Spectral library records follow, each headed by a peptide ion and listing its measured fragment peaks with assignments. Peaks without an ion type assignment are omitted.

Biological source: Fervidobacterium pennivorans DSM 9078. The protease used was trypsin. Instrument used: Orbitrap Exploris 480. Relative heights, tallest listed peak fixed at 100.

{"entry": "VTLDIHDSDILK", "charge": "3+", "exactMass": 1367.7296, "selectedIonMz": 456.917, "mz": [129.102,130.086,147.113,173.128,183.113,187.144,197.128,201.123,215.139,229.118,251.150,253.093,260.196,318.094,330.165,366.175,373.283,414.216,431.176,455.153,470.758,528.270,575.339,584.814,635.342,690.367,809.407,827.426,881.435,940.507,1055.531], "RelativeIntensity": [67,59,100,87,7,92,9,53,37,16,10,11,35,9,57,10,18,81,8,24,30,29,20,23,21,47,6,69,6,16,30], "label": ["y1-H2O","y1-NH3","y1","a2","b2-H2O","y3^2","int. TL-H2O","b2","int. TL","int. LD","int. IH","int. HD","y2","int. DSD","int. TLD","int. DIH","y3","y7^2","int. DSDI","int. HDSD","y8^2","y9^2","y5","y10^2","y11^2","y6","y7-H2O","y7","b8","y8","y9"]}
Estimated confidence: 99%

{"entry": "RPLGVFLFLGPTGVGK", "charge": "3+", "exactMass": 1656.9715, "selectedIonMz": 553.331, "mz": [120.081,129.102,130.086,175.119,303.203,360.224,392.247,461.273,523.333,558.323,615.344,670.402,728.429,755.489,783.487,875.498,902.556,930.551], "RelativeIntensity": [100,17,4,20,5,7,4,5,8,11,35,22,12,11,30,8,12,21], "label": ["Imm-F","y1-H2O","y1-NH3","b3-H2O^2","y3","y4","b7^2","y5","b5","y6","y7","b6","y8","a7","b7","y9","a8","b8"]}
Estimated confidence: 99%

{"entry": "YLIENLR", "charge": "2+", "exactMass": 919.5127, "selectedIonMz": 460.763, "mz": [136.075,158.091,175.119,199.180,200.139,215.139,227.176,228.134,243.134,244.092,249.159,271.177,277.154,288.202,357.175,385.220,402.246,513.276,531.288,626.366,627.348,644.371,757.455], "RelativeIntensity": [100,2,10,5,2,3,1,1,2,1,54,2,12,2,4,3,11,2,30,1,3,78,20], "label": ["Imm-Y","y1-NH3","y1","int. LI-CO","int. NL-CO","int. IE-CO","int. LI","int. NL","int. IE","int. EN","a2","y2-NH3","b2","y2","int. IEN","y3-NH3","y3","y4-H2O","y4","y5-H2O","y5-NH3","y5","y6"]}
Estimated confidence: 99%

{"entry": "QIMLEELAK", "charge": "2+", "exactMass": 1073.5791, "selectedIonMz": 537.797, "mz": [129.102,130.086,147.113,200.139,201.123,214.155,218.150,224.140,242.150,331.235,356.163,372.175,460.278,528.791,589.319,702.404,726.347,833.442,839.438], "RelativeIntensity": [100,29,46,12,9,28,20,11,7,10,7,9,11,17,22,31,17,35,6], "label": ["y1-H2O","y1-NH3","y1","y2-H2O","y2-NH3","a2","y2","b2-H2O","b2","y3","b3-NH3","int. LEE","y4","precursor-H2O^2","y5","y6","b6-H2O","y7","b7-H2O"]}
Estimated confidence: 99%

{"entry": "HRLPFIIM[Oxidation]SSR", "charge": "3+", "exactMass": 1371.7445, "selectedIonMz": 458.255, "mz": [120.081,175.119,252.655,326.190,349.184,382.732,407.252,432.220,496.217,545.304,609.303,623.376,651.373,658.390,722.386,736.465,764.455], "RelativeIntensity": [100,49,18,41,18,13,9,48,30,52,28,19,60,15,9,16,35], "label": ["Imm-F","y1","b4^2","b5^2","y3","b6^2","b3","y4-CH4SO","y4","y5-CH4SO","y5","a5","b5","y6-CH4SO","y6","a6","b6"]}
Estimated confidence: 99%